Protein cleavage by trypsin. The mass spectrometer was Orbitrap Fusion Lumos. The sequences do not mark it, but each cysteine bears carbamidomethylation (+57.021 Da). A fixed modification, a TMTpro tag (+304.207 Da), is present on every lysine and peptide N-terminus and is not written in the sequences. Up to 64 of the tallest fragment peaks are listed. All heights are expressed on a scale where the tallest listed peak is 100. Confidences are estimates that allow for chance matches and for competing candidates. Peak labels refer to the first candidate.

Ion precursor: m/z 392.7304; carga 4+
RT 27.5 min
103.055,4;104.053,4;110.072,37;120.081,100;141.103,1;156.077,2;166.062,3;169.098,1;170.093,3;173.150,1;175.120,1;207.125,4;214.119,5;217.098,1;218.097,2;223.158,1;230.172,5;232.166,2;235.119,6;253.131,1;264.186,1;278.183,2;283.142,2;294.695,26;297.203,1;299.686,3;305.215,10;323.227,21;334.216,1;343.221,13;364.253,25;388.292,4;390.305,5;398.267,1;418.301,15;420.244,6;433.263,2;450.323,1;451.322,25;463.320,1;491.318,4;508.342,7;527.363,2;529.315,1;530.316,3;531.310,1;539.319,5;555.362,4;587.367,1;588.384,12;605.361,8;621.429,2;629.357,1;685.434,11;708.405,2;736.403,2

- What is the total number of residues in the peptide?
  Residues: 8.

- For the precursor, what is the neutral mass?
  1566.892 Da, obtained as 4 × (m/z − 1.00728).

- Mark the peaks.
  [(104.053, "imm M"), (110.072, "imm H"), (120.081, "imm F"), (207.125, "internal PH-CO"), (214.119, "internal VN"), (235.119, "internal PH"), (294.695, "y2^2+"), (305.215, "cleaved tag"), (343.221, "y3^2+"), (451.322, "y1"), (539.319, "b2"), (588.384, "y2"), (685.434, "y3")]

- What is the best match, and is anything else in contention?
  FSVNMPHK (0.85); alternatively another sequence or form (0.15)

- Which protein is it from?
  Protein kinase C epsilon type (Prkce, P16054), residues 237 to 244.

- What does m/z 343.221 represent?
  You are looking at y3^2+ at m/z 343.221, which corresponds to the last 3 residues (PHK), charge 2+.

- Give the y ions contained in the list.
  y1, y2 and y3.